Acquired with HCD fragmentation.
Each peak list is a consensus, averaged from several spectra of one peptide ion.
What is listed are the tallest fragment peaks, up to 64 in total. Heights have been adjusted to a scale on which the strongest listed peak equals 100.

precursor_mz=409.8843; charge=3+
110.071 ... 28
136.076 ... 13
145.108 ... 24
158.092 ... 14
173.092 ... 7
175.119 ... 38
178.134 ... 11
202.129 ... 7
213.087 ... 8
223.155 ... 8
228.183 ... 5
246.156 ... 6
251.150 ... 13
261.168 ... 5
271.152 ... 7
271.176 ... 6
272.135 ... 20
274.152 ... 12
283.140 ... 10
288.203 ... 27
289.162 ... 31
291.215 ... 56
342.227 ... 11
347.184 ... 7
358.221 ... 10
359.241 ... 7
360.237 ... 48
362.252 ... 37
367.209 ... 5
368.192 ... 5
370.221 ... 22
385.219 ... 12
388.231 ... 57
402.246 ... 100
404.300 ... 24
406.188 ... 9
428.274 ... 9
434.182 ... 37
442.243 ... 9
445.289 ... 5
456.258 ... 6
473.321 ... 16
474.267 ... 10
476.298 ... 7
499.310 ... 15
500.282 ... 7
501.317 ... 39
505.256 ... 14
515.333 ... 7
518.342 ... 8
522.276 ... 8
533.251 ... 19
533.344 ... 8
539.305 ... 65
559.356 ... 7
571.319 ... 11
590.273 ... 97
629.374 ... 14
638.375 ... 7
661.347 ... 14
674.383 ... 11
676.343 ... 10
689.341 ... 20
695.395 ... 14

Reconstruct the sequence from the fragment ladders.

Precursor m/z 409.8843, charge 3+, neutral mass 1226.631 Da.

The y series is read from the C-terminus and starts from water plus a proton (19.018):
y1 175.119: +156.101 = R
y2 289.162: +114.043 = N
y3 402.246: +113.084 = L/I
y4 539.305: +137.059 = H
y5 638.375: +99.070 = V
y6 695.395: +57.020 = G
From the last y ion to the whole peptide (MH+): 532.24 = residues left unassigned

b ladder as read from the N-terminus, with a proton (1.007) as the base:
b1 274.152: +273.145 = E with the terminal +144.10
b? 434.182: +160.030 = a mass that would fit C + G
b? 533.251: +99.069 = V
b? 590.273: +57.022 = G
b? 689.341: +99.068 = V

Sequence with mass gaps: [+144.1021]-E<gap 160.030>VGVHLNR. L stands for leucine or isoleucine, which have the same mass.

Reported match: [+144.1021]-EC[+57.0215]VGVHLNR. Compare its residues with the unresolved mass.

160.030 Da is C[+57.0215], whose residues add up to 160.031.
Calculated mass 1226.631 Da; observed 1226.631 Da.

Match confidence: 0.99
Peak assignments: y1 = 175.119, y2 = 289.162, y3 = 402.246, y4 = 539.305, y5 = 638.375, y6 = 695.395, b1 = 274.152, b2 = 434.182, b3 = 533.251, b4 = 590.273, b5 = 689.341, y1-NH3 = 158.092, y2-H2O = 271.152, y2-NH3 = 272.135, y3-NH3 = 385.219, y4-NH3 = 522.276, a1 = 246.156, a2 = 406.188, a3 = 505.256, a5 = 661.347, internal-HL-CO = 223.155, internal-HL = 251.150, imm. H = 110.071, tag ion = 145.108